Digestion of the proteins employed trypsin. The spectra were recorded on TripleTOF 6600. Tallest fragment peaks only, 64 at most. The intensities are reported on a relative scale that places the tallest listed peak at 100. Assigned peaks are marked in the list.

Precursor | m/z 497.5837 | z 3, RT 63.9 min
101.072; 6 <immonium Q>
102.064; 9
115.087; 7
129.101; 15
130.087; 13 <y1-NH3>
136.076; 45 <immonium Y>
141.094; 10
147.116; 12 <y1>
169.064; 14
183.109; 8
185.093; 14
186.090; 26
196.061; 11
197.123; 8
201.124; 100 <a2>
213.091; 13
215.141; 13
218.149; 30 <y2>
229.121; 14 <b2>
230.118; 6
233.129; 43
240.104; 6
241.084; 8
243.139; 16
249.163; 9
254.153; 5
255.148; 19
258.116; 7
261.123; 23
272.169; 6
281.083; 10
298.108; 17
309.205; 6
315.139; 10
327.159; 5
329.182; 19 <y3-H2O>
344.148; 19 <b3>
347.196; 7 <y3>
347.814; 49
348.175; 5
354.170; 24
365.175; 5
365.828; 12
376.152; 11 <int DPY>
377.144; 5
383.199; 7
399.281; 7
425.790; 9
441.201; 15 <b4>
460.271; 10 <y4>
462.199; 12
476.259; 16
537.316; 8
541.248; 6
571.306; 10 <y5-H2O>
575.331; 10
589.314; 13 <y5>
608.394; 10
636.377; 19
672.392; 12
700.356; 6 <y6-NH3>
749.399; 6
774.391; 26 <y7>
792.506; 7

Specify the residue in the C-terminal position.
Lysine [K].

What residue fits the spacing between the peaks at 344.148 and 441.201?
The two peaks differ by 97.053; this matches proline (P), residue mass 97.053.

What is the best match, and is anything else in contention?
DLDPYIGQELEAK
Estimated confidence: high

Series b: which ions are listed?
b2, b3 and b4.